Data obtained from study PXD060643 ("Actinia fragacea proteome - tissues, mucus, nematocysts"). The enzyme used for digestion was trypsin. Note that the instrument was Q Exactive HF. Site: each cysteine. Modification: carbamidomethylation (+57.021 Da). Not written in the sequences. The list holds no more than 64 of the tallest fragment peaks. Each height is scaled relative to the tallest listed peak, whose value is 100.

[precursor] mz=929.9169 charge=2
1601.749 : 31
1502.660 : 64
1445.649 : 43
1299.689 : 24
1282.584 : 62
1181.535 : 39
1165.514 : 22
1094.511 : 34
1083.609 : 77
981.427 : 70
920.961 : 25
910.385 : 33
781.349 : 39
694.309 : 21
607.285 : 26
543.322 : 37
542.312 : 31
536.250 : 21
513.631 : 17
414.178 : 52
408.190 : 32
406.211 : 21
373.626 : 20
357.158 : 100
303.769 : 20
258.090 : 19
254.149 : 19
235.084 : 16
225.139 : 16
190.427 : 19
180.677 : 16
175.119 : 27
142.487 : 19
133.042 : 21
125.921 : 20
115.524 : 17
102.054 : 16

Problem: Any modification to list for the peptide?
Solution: No, there is none to report.

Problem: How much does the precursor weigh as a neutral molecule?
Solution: Taking the proton mass 1.00728 off the m/z and then multiplying by 2 gives 1857.819 Da.

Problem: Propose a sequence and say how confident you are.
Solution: CPVGYTSLAESSAQCTK (prob. 0.99)

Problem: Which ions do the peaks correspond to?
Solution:
  357.158 b3
  981.427 y9
  1502.660 y14
  1282.584 y12
  414.178 b4
  1445.649 y13
  1181.535 y11
  781.349 y7
  1094.511 y10
  910.385 y8
  408.190 y3
  1601.749 y15
  607.285 y5
  1165.514 b11
  694.309 y6
  133.042 a1
  536.250 y4
  258.090 b2
  254.149 internal-PVG
  102.054 imm(E)